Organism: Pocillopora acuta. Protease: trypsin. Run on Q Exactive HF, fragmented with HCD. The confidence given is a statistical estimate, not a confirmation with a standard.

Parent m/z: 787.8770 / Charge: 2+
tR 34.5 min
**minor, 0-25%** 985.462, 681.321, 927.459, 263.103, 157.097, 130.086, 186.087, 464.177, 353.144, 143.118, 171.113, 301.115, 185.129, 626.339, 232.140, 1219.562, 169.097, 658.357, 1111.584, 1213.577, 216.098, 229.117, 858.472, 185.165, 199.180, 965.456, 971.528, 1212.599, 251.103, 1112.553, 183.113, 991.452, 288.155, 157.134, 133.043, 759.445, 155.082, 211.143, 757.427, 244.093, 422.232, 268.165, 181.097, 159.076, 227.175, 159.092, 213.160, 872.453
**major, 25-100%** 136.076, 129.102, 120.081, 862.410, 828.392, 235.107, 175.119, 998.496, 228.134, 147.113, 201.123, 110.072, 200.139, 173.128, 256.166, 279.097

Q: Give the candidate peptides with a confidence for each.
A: YDGQIAVFGSDFQK 0.99

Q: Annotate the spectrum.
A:
147.113,y1+
681.321,y6+
828.392,y7+
927.459,y8+
998.496,y9+
1111.584,y10+
279.097,b2+
464.177,b4+
129.102,y1-H2O+
130.086,y1-NH3+
251.103,a2+
301.115,int. DGQ
120.081,immonium F
136.076,immonium Y

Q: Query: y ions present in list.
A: y1, y6, y7, y8, y9 and y10.

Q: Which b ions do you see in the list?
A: b2 and b4.

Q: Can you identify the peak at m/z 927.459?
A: The peak at m/z 927.459 comes from y8+, that is, the last 8 residues (VFGSDFQK), charge 1+.

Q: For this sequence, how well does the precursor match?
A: Calc. m/z 787.8779, error -1.2 ppm.